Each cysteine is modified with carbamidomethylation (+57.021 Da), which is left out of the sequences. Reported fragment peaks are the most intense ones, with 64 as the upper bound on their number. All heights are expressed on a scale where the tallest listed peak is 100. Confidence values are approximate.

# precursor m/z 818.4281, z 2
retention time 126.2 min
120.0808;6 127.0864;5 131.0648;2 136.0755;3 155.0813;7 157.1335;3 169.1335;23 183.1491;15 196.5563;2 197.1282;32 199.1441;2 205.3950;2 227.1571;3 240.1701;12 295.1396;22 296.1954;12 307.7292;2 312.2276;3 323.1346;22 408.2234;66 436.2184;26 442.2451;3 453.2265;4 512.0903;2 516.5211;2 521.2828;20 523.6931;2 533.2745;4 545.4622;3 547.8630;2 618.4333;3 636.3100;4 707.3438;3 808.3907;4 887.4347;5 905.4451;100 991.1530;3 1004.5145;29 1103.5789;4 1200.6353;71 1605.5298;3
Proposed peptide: (-17.03)-QGGPIPVVPTADFQAR
Confidence in the match: very strong
Molecular formula: C74H114N20O22
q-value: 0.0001
Observed mass: 1634.842 Da
Order taken from the database: Q1-P4, F13-R16
Peak labels: 120.0808 (immonium F) | 127.0864 (int GP-CO) | 155.0813 (int GP) | 169.1335 (int PV-CO) | 197.1282 (int PV) | 199.1441 (int VV) | 295.1396 (a4) | 296.1954 (int PVV) | 323.1346 (b4) | 408.2234 (a5) | 436.2184 (b5) | 453.2265 (y8²⁺) | 521.2828 (y4) | 533.2745 (b6) | 636.3100 (y5) | 707.3438 (y6) | 808.3907 (y7) | 887.4347 (y8-H2O) | 905.4451 (y8) | 1004.5145 (y9) | 1103.5789 (y10) | 1200.6353 (y11)

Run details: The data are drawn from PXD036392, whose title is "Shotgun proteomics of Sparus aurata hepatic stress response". The specimen is from Sparus aurata. The sample: material: liver; trial: overcrowding; time: 54 days. The protease here was trypsin. Mass spectrometer used: Q Exactive.